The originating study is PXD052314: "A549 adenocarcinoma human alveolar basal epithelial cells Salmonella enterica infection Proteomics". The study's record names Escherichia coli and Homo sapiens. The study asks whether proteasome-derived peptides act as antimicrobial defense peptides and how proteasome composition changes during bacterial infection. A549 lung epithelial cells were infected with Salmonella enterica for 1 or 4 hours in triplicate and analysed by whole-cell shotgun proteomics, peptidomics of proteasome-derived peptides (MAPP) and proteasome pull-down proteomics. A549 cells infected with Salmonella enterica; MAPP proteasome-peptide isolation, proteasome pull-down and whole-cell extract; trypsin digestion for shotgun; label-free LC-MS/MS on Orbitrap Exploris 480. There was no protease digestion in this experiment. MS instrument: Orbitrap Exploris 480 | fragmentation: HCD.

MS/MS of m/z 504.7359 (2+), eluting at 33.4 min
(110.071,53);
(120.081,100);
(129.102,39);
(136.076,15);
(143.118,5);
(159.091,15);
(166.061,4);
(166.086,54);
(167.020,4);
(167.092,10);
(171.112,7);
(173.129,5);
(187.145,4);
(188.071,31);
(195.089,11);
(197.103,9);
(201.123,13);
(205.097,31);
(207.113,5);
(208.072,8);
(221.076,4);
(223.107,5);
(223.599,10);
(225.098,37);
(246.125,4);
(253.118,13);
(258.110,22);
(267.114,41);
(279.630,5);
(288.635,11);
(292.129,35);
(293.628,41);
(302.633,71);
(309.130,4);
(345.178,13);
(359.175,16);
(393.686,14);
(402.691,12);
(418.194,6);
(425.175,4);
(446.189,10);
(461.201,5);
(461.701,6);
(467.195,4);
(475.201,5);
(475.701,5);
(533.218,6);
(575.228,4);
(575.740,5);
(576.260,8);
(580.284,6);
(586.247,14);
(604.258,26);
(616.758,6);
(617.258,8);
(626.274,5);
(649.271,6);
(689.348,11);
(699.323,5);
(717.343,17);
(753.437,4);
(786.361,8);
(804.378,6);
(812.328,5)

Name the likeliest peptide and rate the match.
HGGGHSALSW (firm)

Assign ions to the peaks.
[(110.07, "imm(H)"), (159.09, "imm(W)"), (167.09, "a2"), (173.13, "internal-LS-CO"), (195.09, "b2"), (197.10, "internal-HS-CO"), (201.12, "internal-LS"), (205.10, "y1"), (223.60, "b5²⁺"), (225.10, "internal-HS"), (258.11, "b6-H2O²⁺"), (267.11, "b6²⁺"), (292.13, "y2"), (293.63, "b7-H2O²⁺"), (302.63, "b7²⁺"), (309.13, "b4"), (359.18, "b8²⁺"), (393.69, "b9-H2O²⁺"), (402.69, "b9²⁺"), (418.19, "a5"), (446.19, "b5"), (533.22, "b6"), (576.26, "a7"), (586.25, "b7-H2O"), (604.26, "b7"), (689.35, "a8"), (717.34, "b8"), (786.36, "b9-H2O"), (804.38, "b9")]

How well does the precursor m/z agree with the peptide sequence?
By calculation the m/z is 504.7359, which means an error of -0.1 ppm.